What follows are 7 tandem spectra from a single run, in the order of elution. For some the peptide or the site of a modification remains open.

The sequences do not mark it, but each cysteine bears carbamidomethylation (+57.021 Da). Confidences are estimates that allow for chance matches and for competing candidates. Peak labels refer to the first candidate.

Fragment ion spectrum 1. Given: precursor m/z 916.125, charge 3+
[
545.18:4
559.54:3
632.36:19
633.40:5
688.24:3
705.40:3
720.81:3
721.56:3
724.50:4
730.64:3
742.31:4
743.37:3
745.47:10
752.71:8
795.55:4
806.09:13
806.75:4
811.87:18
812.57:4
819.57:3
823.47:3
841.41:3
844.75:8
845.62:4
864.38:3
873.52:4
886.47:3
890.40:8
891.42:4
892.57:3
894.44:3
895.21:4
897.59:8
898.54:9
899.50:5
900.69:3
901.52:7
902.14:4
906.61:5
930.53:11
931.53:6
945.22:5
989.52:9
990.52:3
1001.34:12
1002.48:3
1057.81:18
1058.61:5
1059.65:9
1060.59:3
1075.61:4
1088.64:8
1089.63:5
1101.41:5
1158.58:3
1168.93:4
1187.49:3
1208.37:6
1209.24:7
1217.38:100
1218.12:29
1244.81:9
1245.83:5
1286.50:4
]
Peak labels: {"632.36": "y5", "633.40": "y5 M+1", "745.47": "y6", "873.52": "y7", "930.53": "y8", "931.53": "y8 M+1", "1001.34": "b21²⁺", "1059.65": "y9", "1060.59": "y9 M+1", "1187.49": "y11", "1217.38": "y23²⁺"}
Rank 1: VGGVPPTGPHPFN[+0.9840]ITSGAEGQISNQQR
Est. probability: 0.85
Modifications: deamidation on N13
Calculated mass: 2745.3471 Da
Explained intensity: 37%
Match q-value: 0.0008
Measured neutral mass: 2745.353 Da
Residues the ladder does not order: V1-V4, P5-S16, G17-A18, S23-R27

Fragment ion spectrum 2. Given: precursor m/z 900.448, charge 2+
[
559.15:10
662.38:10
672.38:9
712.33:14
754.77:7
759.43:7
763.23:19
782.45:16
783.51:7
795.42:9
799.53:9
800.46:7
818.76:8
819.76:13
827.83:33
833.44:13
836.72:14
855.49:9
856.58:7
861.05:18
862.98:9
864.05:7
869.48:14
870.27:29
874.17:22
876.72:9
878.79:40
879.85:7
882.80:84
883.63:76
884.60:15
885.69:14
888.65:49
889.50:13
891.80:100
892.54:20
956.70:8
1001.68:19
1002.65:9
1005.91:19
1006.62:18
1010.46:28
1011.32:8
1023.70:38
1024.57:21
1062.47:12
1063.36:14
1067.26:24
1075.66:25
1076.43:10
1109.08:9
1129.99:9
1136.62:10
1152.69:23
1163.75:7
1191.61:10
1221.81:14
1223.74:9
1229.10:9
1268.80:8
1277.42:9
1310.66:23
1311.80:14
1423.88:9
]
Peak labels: {"763.23": "y14²⁺", "782.45": "b7-NH3", "783.51": "b7-NH3 M+1", "799.53": "b7", "833.44": "y7", "836.72": "y15²⁺", "891.80": "prec-H2O²⁺", "1001.68": "y9", "1002.65": "y9 M+1", "1152.69": "y10", "1163.75": "b11", "1223.74": "y11", "1310.66": "y12", "1311.80": "y12 M+1", "1423.88": "y13"}
Rank 1: QFTISAEPAPVYNVNK and a sodium ion in place of a proton (+21.982 Da), position not fixed by the fragments
Est. probability: 0.90
Measured neutral mass: 1798.881 Da

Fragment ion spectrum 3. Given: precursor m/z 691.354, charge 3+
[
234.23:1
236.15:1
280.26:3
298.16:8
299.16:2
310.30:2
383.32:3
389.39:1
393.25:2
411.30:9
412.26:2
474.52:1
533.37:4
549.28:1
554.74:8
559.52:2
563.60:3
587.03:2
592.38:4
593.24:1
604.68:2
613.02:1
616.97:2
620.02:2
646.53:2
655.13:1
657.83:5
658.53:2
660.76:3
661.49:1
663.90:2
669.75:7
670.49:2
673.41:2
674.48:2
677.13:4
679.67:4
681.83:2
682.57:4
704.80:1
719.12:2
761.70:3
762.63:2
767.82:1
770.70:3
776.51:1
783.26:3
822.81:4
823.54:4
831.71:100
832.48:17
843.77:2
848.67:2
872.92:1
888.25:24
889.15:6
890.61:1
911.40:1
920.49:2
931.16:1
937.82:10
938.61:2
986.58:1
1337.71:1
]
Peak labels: {"280.26": "b3-H2O", "298.16": "b3", "383.32": "a4", "393.25": "b4-H2O", "411.30": "b4", "412.26": "b4 M+1", "554.74": "b11-H2O²⁺ or b11-NH3²⁺", "563.60": "b11²⁺", "592.38": "y6", "593.24": "y6 M+1", "677.13": "b13²⁺", "783.26": "y15²⁺", "831.71": "y16²⁺", "888.25": "y17²⁺", "937.82": "y18²⁺"}
Rank 1: TPVLPQVPAAEVQQAASESK + a sodium ion in place of a proton (+21.982 Da) (site open)
Est. probability: 0.90
Measured neutral mass: 2071.040 Da

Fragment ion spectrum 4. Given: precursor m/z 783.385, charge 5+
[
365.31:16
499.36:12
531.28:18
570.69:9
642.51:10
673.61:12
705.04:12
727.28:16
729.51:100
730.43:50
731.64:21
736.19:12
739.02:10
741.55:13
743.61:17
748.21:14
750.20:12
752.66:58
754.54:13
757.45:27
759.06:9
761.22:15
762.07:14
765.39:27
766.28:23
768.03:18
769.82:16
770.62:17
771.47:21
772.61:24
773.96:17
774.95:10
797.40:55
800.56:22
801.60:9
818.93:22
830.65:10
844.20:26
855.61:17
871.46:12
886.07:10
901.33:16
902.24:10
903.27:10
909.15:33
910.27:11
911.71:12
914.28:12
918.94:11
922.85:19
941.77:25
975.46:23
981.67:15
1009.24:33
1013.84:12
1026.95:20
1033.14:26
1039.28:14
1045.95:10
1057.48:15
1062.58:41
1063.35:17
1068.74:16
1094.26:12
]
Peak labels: nothing assigned
Rank 1: none found
Measured neutral mass: 3911.889 Da

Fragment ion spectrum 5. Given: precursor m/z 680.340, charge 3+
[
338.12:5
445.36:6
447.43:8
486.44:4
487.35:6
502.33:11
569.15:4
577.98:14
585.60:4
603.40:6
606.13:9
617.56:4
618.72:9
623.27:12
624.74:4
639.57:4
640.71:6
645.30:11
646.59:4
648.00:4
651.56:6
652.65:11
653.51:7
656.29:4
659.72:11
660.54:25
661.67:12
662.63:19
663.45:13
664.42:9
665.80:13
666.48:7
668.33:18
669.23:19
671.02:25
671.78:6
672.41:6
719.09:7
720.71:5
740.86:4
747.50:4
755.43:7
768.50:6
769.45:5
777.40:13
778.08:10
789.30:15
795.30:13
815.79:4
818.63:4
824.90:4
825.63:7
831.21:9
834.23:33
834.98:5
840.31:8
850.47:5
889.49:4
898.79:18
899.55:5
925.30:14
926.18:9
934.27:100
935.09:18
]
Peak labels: {"445.36": "y5", "486.44": "b5", "502.33": "y6 or y11²⁺", "603.40": "y7", "660.54": "y8", "661.67": "y8 M+1", "671.02": "y14²⁺", "777.40": "y16²⁺", "789.30": "y9", "834.23": "y17²⁺", "898.79": "y18²⁺", "934.27": "y19²⁺"}
Rank 1: TAAELNVSLDTIEGTGGGVGR, carrying a sodium ion in place of a proton (+21.982 Da) at an undetermined site
Est. probability: 0.90
Measured neutral mass: 2037.998 Da

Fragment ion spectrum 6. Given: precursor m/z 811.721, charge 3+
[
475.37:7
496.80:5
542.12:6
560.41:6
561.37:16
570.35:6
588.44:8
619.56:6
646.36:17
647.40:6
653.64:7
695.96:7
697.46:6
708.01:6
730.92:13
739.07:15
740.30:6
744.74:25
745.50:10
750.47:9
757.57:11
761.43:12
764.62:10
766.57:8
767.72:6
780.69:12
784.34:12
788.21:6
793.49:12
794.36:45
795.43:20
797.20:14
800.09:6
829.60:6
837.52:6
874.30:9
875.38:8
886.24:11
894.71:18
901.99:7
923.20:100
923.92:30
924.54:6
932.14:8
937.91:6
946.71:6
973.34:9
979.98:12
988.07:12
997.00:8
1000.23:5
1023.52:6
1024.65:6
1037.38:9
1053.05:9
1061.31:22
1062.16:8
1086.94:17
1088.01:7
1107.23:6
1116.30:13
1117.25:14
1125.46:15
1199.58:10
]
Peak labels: {"561.37": "b10²⁺", "646.36": "y5", "647.40": "y5 M+1", "730.92": "b13²⁺", "761.43": "y6", "780.69": "b14²⁺", "794.36": "b7-H2O", "874.30": "y7", "894.71": "b16²⁺", "923.20": "y16-H2O²⁺", "932.14": "y16²⁺", "973.34": "y8", "1023.52": "b18²⁺", "1061.31": "y18²⁺", "1125.46": "y19²⁺", "1199.58": "y10"}
Rank 1: AIQEELQAAELPEVLDEEVNR, carrying a calcium ion in place of two protons (+37.947 Da) at an undetermined site
Est. probability: 0.90
Measured neutral mass: 2432.141 Da

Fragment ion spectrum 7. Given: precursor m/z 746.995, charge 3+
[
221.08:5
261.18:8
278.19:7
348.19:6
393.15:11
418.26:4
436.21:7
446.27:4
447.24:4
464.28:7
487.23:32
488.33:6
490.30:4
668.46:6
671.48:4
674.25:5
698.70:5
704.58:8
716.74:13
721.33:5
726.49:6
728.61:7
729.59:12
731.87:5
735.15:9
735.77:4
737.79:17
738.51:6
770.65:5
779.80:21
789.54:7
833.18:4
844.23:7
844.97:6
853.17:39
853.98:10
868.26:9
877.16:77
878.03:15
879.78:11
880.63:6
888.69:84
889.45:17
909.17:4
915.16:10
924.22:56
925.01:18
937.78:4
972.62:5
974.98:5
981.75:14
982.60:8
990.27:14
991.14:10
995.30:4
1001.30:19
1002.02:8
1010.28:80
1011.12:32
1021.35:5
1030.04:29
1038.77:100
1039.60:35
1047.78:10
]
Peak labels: nothing assigned
Rank 1: unassigned
Measured neutral mass: 2237.963 Da

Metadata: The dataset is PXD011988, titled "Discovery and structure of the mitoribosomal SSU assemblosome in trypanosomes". The sample was sourced from Trypanosoma brucei brucei TREU927. The protein sample was treated with trypsin for digestion. Instrument = LTQ Orbitrap Elite. Fragment tolerance: 0.5 m/z.